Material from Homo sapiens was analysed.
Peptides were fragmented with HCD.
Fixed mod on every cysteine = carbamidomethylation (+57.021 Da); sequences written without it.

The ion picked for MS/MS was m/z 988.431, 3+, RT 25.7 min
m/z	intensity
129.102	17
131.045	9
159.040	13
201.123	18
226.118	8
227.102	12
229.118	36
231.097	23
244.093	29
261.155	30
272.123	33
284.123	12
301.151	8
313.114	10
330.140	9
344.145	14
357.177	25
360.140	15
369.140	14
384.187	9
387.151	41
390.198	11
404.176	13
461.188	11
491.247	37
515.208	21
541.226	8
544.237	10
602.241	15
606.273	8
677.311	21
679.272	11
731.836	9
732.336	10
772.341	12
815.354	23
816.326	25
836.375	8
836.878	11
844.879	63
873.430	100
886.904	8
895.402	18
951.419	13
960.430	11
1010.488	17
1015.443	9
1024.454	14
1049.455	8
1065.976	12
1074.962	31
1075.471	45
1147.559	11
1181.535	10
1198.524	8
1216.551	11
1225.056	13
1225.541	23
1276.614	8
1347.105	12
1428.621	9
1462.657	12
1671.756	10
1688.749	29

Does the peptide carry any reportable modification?
Yes, this peptide carries carbamylation on the N-terminus.

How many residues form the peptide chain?
26 amino acid residues.

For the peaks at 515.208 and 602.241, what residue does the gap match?
Delta = 87.033; match: serine (S) (residue mass 87.032).

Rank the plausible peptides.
{"(carb)-DLDQSNVTEETPEGEEHHPVADTENK": "99%"}

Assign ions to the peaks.
mz,ion
261.155,y2+
390.198,y3+
491.247,y4+
606.273,y5+
677.311,y6+
873.430,y8+
1010.488,y9+
1147.559,y10+
1462.657,y13+
731.836,y13++
1688.749,y15+
844.879,y15++
895.402,y16++
1024.454,y18++
1074.962,y19++
1181.535,y21++
159.040,b1+
272.123,b2+
387.151,b3+
515.208,b4+
602.241,b5+
815.354,b7+
129.102,y1-H2O+
836.375,y15-NH3++
951.419,y17-NH3++
1015.443,y18-H2O++
369.140,b3-H2O+
131.045,a1+
201.123,internal-VT
227.102,internal-PE
229.118,internal-LD
231.097,internal-TE
244.093,internal-DQ
284.123,internal-PEG
301.151,internal-SNV
330.140,internal-QSN
357.177,internal-LDQ
360.140,internal-TEE
461.188,internal-TEET
679.272,internal-PEGEEH
732.336,y13++ M+1
836.878,y15-NH3++ M+1
1075.471,y19++ M+1

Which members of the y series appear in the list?
y2, y3, y4, y5, y6, y8, y9, y10, y13, y15, y16, y18, y19 and y21.

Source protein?
SERPINE1 mRNA-binding protein 1 (SERBP1, Q8NC51), residues 248 to 273.

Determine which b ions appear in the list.
b1, b2, b3, b4, b5 and b7.